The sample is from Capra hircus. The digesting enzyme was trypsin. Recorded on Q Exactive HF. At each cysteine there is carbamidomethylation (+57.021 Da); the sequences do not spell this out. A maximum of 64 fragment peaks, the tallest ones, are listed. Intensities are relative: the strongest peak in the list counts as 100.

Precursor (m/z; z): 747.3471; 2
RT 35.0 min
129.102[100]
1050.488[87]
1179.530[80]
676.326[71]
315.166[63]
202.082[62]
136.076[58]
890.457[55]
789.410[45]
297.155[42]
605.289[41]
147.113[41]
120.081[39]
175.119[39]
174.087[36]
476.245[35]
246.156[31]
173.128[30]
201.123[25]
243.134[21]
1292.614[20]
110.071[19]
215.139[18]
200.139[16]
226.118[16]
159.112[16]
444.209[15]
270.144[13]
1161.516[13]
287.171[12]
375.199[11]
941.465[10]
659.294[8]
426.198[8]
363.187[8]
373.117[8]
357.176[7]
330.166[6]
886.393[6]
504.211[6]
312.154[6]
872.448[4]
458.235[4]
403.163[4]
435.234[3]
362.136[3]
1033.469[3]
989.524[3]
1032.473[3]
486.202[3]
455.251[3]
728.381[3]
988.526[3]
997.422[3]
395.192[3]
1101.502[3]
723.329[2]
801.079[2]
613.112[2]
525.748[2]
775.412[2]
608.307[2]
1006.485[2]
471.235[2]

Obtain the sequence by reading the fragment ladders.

From precursor m/z 747.3471 and charge 2+, the neutral mass comes to 1492.680 Da.

y series, reading in from the C-terminus, initial value water plus a proton (19.018):
y1 175.119: +156.101 = R
y2 246.156: +71.037 = A
y3 375.199: +129.043 = E
y4 476.245: +101.046 = T
y5 605.289: +129.044 = E
y6 676.326: +71.037 = A
y7 789.410: +113.084 = L/I
y8 890.457: +101.047 = T
y9 1050.488: +160.031 = C(+57.02)
y10 1179.530: +129.042 = E
y11 1292.614: +113.084 = L/I
Step from the final y ion to the whole peptide (MH+): 201.07 = perhaps N + S (order unknown)

b series, read from the N-terminus, starting from a proton (1.007):
b2 202.082: +201.075 = perhaps N + S (order unknown)
b3 315.166: +113.084 = L/I
b4 444.209: +129.043 = E

So far the sequence reads [gap 201.075]LECTLAETEAR, with masses in place of the unread parts. Each L may be isoleucine.

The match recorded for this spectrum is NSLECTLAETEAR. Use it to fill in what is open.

201.075 Da is NS, whose residues add up to 201.075.
Total: 1492.683 Da calculated, 1492.680 Da from the precursor.

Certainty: confident
Interpreted peaks:
175.119 y1
246.156 y2
375.199 y3
476.245 y4
605.289 y5
676.326 y6
789.410 y7
890.457 y8
1050.488 y9
525.748 y9++
1179.530 y10
1292.614 y11
202.082 b2
315.166 b3
444.209 b4
458.235 y4-H2O
659.294 y6-NH3
872.448 y8-H2O
1032.473 y9-H2O
1033.469 y9-NH3
1161.516 y10-H2O
297.155 b3-H2O
426.198 b4-H2O
174.087 a2
287.171 a3
173.128 internal SL-CO
201.123 internal SL
215.139 internal TL
243.134 internal LE
312.154 internal SLE-H2O
330.166 internal SLE
403.163 internal LEC
504.211 internal LECT